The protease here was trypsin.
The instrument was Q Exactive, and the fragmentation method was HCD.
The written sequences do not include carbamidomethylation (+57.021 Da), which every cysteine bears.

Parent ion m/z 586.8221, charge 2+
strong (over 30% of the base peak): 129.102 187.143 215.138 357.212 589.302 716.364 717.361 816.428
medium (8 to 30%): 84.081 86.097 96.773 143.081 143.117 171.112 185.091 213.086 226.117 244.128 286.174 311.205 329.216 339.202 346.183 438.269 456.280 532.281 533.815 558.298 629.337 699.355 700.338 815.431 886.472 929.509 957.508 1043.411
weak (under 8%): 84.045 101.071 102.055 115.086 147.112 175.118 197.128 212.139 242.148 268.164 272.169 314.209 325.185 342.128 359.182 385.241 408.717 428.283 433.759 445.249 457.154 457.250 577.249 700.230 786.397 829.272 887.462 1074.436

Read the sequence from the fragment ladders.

From precursor m/z 586.8221 and charge 2+, the neutral mass comes to 1171.630 Da.

From a start of water plus a proton (19.018), the y ions read from the C-terminal end:
y1 175.118: +156.100 = R
y ion 346.183: +171.065 = a gap that may be G + N (this step gives no order)
y ion 445.249: +99.066 = V
y ion 532.281: +87.032 = S
y ion 589.302: +57.021 = G
y ion 717.361: +128.059 = Q
y ion 816.428: +99.067 = V
y ion 929.509: +113.081 = L/I
The whole peptide (MH+) lies 243.13 above the last y ion, matching a gap that may be D + K, or R + S (this step gives no order)

From the N-terminus, the b series, with one proton (1.007) as its origin:
b2 143.081: +142.074 = a mass that would fit A + A
b3 244.128: +101.047 = T
b4 357.212: +113.084 = L/I
b5 456.280: +99.068 = V

Combined: <142.074>TLVQGSV<171.065>R. These steps give only the mass of each gap. Mass does not tell L from I, so L stands for either.

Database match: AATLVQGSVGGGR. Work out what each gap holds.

AA accounts for the 142.074 gap (calc. 142.074).
GGG accounts for the 171.065 gap (calc. 171.064).
Total: 1171.631 Da calculated, 1171.630 Da from the precursor.

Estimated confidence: near certain, 99%
Identified fragments: 175.118 [y1]; 346.183 [y4]; 445.249 [y5]; 532.281 [y6]; 589.302 [y7]; 717.361 [y8]; 359.182 [y8²⁺]; 816.428 [y9]; 408.717 [y9²⁺]; 929.509 [y10]; 143.081 [b2]; 244.128 [b3]; 357.212 [b4]; 456.280 [b5]; 699.355 [y8-H2O]; 700.338 [y8-NH3]; 226.117 [b3-H2O]; 339.202 [b4-H2O]; 438.269 [b5-H2O]; 115.086 [a2]; 329.216 [a4]; 428.283 [a5]; 187.143 [internal TL-CO]; 197.128 [internal TL-H2O]; 215.138 [internal TL]; 268.164 [internal ATL-H2O]; 286.174 [internal ATL]; 314.209 [internal TLV]; 385.241 [internal ATLV]; 84.045 [immonium Q-NH3]; 86.097 [immonium L/I]; 101.071 [immonium Q]